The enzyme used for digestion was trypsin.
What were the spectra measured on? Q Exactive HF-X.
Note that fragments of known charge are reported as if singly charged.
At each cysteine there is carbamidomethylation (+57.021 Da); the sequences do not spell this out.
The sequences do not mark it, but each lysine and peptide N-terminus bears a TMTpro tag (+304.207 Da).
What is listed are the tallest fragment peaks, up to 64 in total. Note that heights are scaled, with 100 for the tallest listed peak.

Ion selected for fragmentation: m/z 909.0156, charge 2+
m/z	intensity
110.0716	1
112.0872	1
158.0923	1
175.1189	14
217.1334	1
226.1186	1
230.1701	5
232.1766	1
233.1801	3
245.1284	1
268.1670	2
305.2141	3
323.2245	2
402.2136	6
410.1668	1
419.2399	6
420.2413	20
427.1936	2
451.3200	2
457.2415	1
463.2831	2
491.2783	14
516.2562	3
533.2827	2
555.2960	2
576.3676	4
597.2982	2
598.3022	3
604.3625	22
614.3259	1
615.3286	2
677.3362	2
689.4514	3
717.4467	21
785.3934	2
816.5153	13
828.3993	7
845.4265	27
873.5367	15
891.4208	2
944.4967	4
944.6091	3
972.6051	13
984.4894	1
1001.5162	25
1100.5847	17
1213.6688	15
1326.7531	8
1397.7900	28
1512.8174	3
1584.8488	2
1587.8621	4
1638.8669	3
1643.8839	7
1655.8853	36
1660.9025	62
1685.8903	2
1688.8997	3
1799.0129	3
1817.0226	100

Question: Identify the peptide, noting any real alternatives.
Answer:
  DALLVGVPAGSNPFR 99%

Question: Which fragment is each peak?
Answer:
precursor: 1817.0226
y14: 1397.7900
y8: 845.4265
y10: 1001.5162
b3: 604.3625
b4: 717.4467
b1: 420.2413
y11: 1100.5847
b6: 873.5367
y12: 1213.6688
y1: 175.1189
b2: 491.2783
b5: 816.5153
b7: 972.6051
y13: 1326.7531
y8-17: 828.3993
y3-17: 402.2136
y3: 419.2399
a3: 576.3676
y9: 944.4967
y4-17: 516.2562
whole tag: 305.2141
a7: 944.6091
a4: 689.4514
int. PAGSN: 427.1936
y6: 677.3362
a2: 463.2831
int. VPA: 268.1670
y4: 533.2827
y1-17: 158.0923
int. PF-28: 217.1334
int. PF: 245.1284
imm(R-17): 112.0872
y10-17: 984.4894
int. PAG: 226.1186

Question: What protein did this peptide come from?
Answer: Guanine nucleotide-binding protein subunit gamma (LOC112540231, A0A9F5IJ31), residues 50 to 64.

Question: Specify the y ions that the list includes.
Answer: y1, y3, y4, y6, y8, y9, y10, y11, y12, y13 and y14.

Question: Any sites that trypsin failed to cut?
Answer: The peptide contains none.